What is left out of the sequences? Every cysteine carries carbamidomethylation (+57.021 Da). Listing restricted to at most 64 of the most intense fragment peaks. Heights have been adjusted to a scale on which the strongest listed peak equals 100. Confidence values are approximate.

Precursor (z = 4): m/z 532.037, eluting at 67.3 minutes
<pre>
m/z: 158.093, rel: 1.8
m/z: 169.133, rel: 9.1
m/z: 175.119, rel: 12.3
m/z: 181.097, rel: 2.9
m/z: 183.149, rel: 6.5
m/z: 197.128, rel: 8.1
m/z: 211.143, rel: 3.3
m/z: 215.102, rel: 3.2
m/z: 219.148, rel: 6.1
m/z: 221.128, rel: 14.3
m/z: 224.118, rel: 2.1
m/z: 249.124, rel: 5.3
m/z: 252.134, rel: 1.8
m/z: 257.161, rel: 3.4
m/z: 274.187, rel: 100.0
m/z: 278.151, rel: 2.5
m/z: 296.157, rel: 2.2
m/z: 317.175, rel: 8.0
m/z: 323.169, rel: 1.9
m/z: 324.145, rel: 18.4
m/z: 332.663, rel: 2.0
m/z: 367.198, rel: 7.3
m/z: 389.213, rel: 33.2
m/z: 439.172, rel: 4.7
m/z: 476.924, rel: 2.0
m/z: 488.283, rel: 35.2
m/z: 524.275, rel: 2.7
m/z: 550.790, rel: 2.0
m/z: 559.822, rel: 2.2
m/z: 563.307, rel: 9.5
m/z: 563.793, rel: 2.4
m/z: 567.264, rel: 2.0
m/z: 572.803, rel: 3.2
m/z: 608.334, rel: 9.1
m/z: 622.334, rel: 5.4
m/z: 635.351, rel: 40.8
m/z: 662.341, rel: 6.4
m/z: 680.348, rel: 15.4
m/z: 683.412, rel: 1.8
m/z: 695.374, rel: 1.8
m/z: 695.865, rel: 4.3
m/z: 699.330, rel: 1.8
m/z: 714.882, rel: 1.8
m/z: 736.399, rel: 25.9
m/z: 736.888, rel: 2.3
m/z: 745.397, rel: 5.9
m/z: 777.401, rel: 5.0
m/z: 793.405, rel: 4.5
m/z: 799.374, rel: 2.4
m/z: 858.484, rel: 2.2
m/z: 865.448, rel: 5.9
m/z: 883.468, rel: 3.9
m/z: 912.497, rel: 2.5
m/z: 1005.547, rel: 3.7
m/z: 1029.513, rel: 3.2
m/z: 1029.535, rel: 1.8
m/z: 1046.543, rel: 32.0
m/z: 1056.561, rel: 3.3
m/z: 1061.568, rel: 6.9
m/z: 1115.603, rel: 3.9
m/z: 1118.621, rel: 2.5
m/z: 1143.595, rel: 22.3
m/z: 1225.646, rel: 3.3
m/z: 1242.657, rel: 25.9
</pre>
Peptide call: WHDKIPPTAPVFTFVDVR, probability 99%
Chemical formula: C102H149N25O25; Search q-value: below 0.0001; Species: Sordaria macrospora; Observed mass: 2124.119 Da; Order not shown by the fragments: W1-H2, P7-A9
Fragment annotation:
y2: 274.19
y5: 635.35
y4: 488.28
y3: 389.21
b9: 1046.54
b11: 1242.66
y6: 736.40
b10: 1143.60
b2: 324.15
b5: 680.35
FT-CO internal: 221.13
y1: 175.12
PV-CO internal: 169.13
PV internal: 197.13
PPTA internal: 367.20
y9-H2O: 1061.57
IP-CO internal: 183.15
b5-H2O: 662.34
y7-H2O: 865.45
FT internal: 249.12
b6: 777.40
b3: 439.17
a10: 1115.60
y7: 883.47
y2-NH3: 257.16
b11-NH3: 1225.65
IP internal: 211.14
VD internal: 215.10
b9-NH3: 1029.51
b10-NH3^2+: 563.79
b13-H2O^2+: 736.89
b4: 567.26
b12^2+: 695.37
y1-NH3: 158.09
y13-NH3^2+: 714.88

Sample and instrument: The biological source of the sample is Sordaria macrospora. The sample: strain: R19027 (wild type); genotype: wild type; genome: PRJNA391581; material: mycelium; time: 7 days; medium: BMM liquid medium; method: trypsin digestion, pH 8. The sample was digested using trypsin.